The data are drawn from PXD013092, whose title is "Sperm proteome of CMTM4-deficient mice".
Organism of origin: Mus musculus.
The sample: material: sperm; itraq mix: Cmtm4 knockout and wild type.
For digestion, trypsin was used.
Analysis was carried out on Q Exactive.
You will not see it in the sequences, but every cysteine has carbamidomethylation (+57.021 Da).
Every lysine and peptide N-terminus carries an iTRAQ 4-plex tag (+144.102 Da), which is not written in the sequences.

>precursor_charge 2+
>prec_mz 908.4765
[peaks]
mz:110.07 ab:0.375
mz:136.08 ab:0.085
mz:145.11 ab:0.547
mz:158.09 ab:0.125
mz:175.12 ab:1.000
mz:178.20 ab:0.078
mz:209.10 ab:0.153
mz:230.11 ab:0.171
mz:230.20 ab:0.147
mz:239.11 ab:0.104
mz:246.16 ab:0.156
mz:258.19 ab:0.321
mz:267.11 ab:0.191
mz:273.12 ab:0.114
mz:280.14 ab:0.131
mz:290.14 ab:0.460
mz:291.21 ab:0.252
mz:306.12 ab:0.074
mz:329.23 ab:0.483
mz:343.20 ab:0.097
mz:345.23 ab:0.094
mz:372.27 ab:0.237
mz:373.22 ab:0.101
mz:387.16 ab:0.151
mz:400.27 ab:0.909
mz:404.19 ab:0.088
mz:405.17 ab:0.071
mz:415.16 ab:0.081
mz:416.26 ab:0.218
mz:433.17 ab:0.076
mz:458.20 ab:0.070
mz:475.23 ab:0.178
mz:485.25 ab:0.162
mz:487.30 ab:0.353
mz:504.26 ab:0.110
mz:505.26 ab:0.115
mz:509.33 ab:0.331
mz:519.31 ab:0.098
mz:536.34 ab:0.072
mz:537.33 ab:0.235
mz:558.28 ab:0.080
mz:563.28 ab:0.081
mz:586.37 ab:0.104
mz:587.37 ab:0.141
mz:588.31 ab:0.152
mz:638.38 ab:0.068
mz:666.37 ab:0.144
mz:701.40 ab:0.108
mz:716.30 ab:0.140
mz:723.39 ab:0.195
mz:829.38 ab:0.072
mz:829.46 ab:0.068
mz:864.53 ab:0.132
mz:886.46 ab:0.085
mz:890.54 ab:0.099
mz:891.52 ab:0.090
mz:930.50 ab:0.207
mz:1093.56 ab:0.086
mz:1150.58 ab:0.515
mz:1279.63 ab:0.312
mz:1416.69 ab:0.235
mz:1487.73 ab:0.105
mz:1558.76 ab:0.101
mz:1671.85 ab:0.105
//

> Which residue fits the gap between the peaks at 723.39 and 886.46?
The step is 163.07; tyrosine (Y) has residue mass 163.06 and matches it.

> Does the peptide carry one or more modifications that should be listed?
The answer is no.

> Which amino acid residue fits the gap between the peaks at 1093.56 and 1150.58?
gap=57.02; residue=glycine (G); residue mass=57.02

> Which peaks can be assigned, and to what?
110.07 -> imm H, 136.08 -> imm Y, 145.11 -> cleaved tag, 158.09 -> y1-NH3, 175.12 -> y1, 209.10 -> int(AH), 230.11 -> int(TQ), 230.20 -> a1, 239.11 -> int(HE-CO), 258.19 -> b1, 267.11 -> int(HE), 273.12 -> y2-NH3, 280.14 -> int(AAH), 290.14 -> y2, 329.23 -> b2, 343.20 -> int(TQI), 372.27 -> a3, 387.16 -> y3-NH3, 400.27 -> b3, 404.19 -> y3, 458.20 -> y4-NH3, 475.23 -> y4, 485.25 -> b8-H2O^2+, 509.33 -> a4, 537.33 -> b4, 558.28 -> b9^2+, 588.31 -> y5, 638.38 -> a5, 666.37 -> b5, 701.40 -> y6, 723.39 -> b6, 829.46 -> y7, 886.46 -> b7, 930.50 -> y8, 1093.56 -> y9, 1150.58 -> y10, 1279.63 -> y11, 1416.69 -> y12, 1487.73 -> y13, 1558.76 -> y14

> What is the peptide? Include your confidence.
1. IAAHEGYTQIIANDR | 0.99